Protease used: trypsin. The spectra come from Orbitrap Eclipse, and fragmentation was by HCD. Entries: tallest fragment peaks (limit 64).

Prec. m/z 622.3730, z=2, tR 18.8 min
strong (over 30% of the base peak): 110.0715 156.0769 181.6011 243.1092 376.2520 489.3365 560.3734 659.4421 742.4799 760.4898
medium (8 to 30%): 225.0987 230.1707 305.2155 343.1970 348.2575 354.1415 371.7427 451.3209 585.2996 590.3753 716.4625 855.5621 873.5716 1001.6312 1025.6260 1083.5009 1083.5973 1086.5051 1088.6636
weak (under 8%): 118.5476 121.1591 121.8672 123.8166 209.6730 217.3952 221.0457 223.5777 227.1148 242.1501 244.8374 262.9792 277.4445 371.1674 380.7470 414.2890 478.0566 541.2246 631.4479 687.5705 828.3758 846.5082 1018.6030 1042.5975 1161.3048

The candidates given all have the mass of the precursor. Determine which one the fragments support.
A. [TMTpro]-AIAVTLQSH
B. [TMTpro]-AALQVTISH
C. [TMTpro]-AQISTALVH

Option A: [TMTpro]-AIAVTLQSH.

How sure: secure
Fragment ions: 156.0769 -> y1; 243.1092 -> y2; 371.1674 -> y3; 585.2996 -> y5; 376.2520 -> b1; 489.3365 -> b2; 560.3734 -> b3; 659.4421 -> b4; 760.4898 -> b5; 873.5716 -> b6; 1001.6312 -> b7; 1088.6636 -> b8; 225.0987 -> y2-H2O; 354.1415 -> y3-NH3; 742.4799 -> b5-H2O; 855.5621 -> b6-H2O; 348.2575 -> a1; 631.4479 -> a4; 242.1501 -> internal LQ; 343.1970 -> internal TLQ; 110.0715 -> imm(H); 305.2155 -> intact tag